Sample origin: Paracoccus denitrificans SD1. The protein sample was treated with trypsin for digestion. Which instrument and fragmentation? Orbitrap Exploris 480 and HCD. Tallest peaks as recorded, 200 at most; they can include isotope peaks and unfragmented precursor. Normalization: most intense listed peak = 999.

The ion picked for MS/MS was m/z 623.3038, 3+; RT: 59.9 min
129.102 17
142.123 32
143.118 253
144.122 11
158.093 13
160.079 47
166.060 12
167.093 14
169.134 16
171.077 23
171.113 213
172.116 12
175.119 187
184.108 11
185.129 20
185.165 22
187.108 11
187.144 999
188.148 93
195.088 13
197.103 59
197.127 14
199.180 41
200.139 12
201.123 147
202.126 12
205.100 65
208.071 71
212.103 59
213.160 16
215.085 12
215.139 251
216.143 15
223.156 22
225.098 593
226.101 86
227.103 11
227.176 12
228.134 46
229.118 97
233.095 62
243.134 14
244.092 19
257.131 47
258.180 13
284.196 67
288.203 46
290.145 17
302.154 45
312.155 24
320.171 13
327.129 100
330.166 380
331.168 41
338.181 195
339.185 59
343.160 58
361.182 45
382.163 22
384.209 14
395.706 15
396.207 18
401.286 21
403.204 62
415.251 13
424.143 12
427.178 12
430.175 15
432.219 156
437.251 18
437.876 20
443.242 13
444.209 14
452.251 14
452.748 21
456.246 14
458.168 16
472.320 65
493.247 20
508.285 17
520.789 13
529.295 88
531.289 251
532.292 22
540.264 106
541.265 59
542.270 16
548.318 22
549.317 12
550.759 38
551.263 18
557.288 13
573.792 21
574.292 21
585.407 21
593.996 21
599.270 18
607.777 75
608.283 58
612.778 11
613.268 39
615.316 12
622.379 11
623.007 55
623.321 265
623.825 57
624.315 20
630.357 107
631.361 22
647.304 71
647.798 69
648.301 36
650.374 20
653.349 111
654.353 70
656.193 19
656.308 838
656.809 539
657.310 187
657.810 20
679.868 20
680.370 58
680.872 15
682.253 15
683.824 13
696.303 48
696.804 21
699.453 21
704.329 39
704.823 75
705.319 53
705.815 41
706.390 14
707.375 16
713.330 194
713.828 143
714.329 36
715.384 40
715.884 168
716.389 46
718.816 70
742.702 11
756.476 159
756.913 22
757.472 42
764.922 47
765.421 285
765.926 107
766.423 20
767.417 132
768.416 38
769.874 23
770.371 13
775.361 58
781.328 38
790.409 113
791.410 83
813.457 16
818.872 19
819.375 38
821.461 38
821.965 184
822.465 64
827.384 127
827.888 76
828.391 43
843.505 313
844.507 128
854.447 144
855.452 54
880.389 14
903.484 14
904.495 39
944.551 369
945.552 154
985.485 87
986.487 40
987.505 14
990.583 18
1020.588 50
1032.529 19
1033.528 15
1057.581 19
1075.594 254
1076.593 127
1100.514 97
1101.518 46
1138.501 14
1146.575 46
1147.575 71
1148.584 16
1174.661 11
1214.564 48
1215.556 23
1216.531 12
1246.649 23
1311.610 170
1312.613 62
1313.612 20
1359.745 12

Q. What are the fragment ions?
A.
  175.119 y1
  290.145 y2
  361.182 y3
  432.219 y4
  531.289 y5
  630.357 y6
  767.417 y7
  384.209 y7(2+)
  854.447 y8
  985.485 y9
  493.247 y9(2+)
  1100.514 y10
  550.759 y10(2+)
  1214.564 y11
  607.777 y11(2+)
  1311.610 y12
  656.308 y12(2+)
  713.330 y13(2+)
  769.874 y14(2+)
  827.384 y15(2+)
  215.139 b2
  330.166 b3
  557.288 b5
  158.093 y1-NH3
  599.270 y11-NH3(2+)
  647.304 y12-H2O(2+)
  647.798 y12-NH3(2+)
  704.329 y13-H2O(2+)
  704.823 y13-NH3(2+)
  818.872 y15-NH3(2+)
  197.127 b2-H2O
  312.155 b3-H2O
  540.264 b5-NH3
  187.144 a2
  529.295 a5
  184.108 NP-CO internal
  197.103 SH-CO internal
  200.139 LN-CO internal
  201.123 LD-CO internal
  212.103 NP internal
  225.098 SH internal
  228.134 LN internal
  229.118 LD internal
  327.129 PND internal
  343.160 DLN internal
  456.246 LDLN internal
  458.168 PNDM internal
  188.148 a2 isotope
  202.126 LD-CO internal isotope
  216.143 b2 isotope
  226.101 SH internal isotope
  227.103 SH internal 2nd isotope
  331.168 b3 isotope
  532.292 y5 isotope
  541.265 b5-NH3 isotope
  542.270 b5-NH3 2nd isotope
  551.263 y10(2+) isotope
  608.283 y11(2+) isotope
  631.361 y6 isotope
  648.301 y12-NH3(2+) isotope
  656.809 y12(2+) isotope
  657.310 y12(2+) 2nd isotope
  657.810 y12(2+) 3rd isotope
  705.319 y13-NH3(2+) isotope
  705.815 y13-NH3(2+) 2nd isotope
  713.828 y13(2+) isotope
  714.329 y13(2+) 2nd isotope
  768.416 y7 isotope
  770.371 y14(2+) isotope
  819.375 y15-NH3(2+) isotope
  827.888 y15(2+) isotope
  828.391 y15(2+) 2nd isotope
  855.452 y8 isotope
  986.487 y9 isotope
  1101.518 y10 isotope
  1312.613 y12 isotope
  1313.612 y12 2nd isotope

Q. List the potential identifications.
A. {"TLDLNPNDMSHVVAADR": "99%"}
Likely co-fragmented peptide: AVMTSGNLAILR (2+, m/z 623.35): b2 171.113, y2 288.203, b3 302.154, y3 401.286, b4 403.204, y4 472.320, y5 585.407, y6 699.453, y7 756.476, y8 843.505, y9 944.551, y10 1075.594, y11 1174.661